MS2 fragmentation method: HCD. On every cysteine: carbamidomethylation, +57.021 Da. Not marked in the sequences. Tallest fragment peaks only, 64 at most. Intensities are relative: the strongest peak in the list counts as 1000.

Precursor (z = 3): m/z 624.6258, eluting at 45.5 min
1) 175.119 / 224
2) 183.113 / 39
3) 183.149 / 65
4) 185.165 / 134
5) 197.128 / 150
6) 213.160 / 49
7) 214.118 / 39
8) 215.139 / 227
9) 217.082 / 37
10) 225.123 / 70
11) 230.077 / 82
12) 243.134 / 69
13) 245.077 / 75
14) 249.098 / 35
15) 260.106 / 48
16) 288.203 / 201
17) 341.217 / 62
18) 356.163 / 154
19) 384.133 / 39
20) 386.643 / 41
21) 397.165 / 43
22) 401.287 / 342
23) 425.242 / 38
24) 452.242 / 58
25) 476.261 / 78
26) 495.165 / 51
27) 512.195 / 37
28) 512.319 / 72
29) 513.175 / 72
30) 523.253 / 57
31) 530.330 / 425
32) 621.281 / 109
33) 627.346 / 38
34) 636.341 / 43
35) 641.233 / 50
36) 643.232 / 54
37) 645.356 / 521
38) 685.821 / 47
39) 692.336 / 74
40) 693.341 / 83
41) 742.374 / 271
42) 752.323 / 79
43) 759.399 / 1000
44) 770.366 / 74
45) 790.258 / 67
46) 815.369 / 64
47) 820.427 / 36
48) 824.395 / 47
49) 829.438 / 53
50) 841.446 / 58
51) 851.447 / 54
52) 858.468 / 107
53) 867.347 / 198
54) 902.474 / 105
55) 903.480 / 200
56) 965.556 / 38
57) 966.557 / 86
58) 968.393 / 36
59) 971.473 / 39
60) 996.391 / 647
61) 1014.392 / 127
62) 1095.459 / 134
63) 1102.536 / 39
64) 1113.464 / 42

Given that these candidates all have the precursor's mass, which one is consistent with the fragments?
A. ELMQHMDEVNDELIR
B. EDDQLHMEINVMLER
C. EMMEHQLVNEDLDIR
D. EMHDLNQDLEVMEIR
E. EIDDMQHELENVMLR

Select A (ELMQHMDEVNDELIR). Matched b and y ions: 13 for A, 2 for B, 3 for C, 3 for D and 4 for E.

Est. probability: 99%
Fragment ions: 175.119 y1 +R | 288.203 y2 +I | 401.287 y3 +L | 530.330 y4 +E | 645.356 y5 +D | 759.399 y6 +N | 858.468 y7 +V | 1102.536 y9 +DE | 685.821 y11 2+ +HM | 815.369 y13 2+ +MQ | 243.134 b2 +EL | 1014.392 b8 | 1113.464 b9 +V | 512.319 y4-H2O | 627.346 y5-H2O | 742.374 y6-NH3 | 841.446 y7-NH3 | 225.123 b2-H2O | 356.163 b3-H2O | 621.281 b5-H2O | 752.323 b6-H2O | 867.347 b7-H2O | 996.391 b8-H2O | 1095.459 b9-H2O | 215.139 a2 | 214.118 VN internal | 217.082 DE-CO internal | 230.077 ND internal | 245.077 DE internal | 260.106 MQ internal | 384.133 HMD internal | 397.165 MQH internal | 512.195 QHMD internal | 513.175 HMDE internal